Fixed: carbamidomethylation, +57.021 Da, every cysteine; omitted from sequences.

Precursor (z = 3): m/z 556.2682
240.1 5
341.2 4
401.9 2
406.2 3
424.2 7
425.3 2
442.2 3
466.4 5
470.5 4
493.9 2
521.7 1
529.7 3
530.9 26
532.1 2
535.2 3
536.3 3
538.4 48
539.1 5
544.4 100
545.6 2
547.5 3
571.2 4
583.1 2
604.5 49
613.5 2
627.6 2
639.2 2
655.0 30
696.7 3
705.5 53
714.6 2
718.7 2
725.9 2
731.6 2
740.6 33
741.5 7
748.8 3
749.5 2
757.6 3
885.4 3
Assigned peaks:
466.4	y8++
530.9	y9++ +E
604.5	y10++ +F
655.0	y11++ +T
705.5	y12++ +T
240.1	b2-H2O
341.2	b3-H2O
442.2	b4-H2O
424.2	b7-H2O++
Top candidate: EQTTFEEALDEAKR [0.99]
Modifications: none; Molecular formula: C70H111N19O28; Precursor mass error: -1.1 ppm; Bond coverage: 5 of 13; Protein match: Homoserine dehydrogenase (metL, A0A0H3K8E1); Position in protein: 172-185; Species: Staphylococcus aureus; Measured neutral mass: 1665.783 Da; Order not shown by the fragments: E1-Q2, E7-R14

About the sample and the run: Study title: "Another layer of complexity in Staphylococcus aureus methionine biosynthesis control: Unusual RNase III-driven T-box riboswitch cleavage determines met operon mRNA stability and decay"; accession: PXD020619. The sample material stems from Staphylococcus aureus subsp. aureus str. Newman. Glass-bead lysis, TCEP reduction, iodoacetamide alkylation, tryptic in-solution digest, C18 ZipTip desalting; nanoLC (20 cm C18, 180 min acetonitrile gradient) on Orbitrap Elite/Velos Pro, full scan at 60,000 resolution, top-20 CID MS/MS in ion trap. The protease used was trypsin. Fragmented by CID. Low-resolution MS/MS; allow 0.5 m/z on fragment masses.